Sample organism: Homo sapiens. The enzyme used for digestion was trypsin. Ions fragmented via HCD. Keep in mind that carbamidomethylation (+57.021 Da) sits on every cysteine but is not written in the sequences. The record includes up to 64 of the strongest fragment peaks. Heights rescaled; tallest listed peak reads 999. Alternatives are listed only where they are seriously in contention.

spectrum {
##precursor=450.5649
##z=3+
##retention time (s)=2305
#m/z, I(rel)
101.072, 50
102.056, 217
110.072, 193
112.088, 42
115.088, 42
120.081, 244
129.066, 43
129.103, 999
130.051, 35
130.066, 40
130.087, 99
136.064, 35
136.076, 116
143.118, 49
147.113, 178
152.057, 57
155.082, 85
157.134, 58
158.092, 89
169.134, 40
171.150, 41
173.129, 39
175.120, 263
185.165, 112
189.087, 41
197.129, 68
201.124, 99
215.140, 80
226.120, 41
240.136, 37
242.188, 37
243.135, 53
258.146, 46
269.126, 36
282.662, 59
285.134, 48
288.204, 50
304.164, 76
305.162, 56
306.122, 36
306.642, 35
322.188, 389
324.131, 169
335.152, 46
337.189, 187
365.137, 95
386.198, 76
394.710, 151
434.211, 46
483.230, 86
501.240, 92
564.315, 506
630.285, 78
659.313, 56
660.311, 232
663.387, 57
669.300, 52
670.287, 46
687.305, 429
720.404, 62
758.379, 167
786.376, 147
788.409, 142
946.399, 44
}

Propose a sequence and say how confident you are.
{"ERTNEGVIEFR": "near certain"}

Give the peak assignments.
175.120 y1; 322.188 y2; 226.120 y3++; 564.315 y4; 282.662 y4++; 663.387 y5; 720.404 y6; 501.240 b4; 630.285 b5; 687.305 b6; 786.376 b7; 158.092 y1-NH3; 305.162 y2-NH3; 434.211 y3-NH3; 269.126 b2-NH3; 483.230 b4-H2O; 306.642 b5-H2O++; 669.300 b6-H2O; 670.287 b6-NH3; 335.152 b6-H2O++; 102.056 a1; 659.313 a6; 758.379 a7; 215.140 int(IE-CO); 243.135 int(IE); 112.088 Imm-R-NH3; 120.081 Imm-F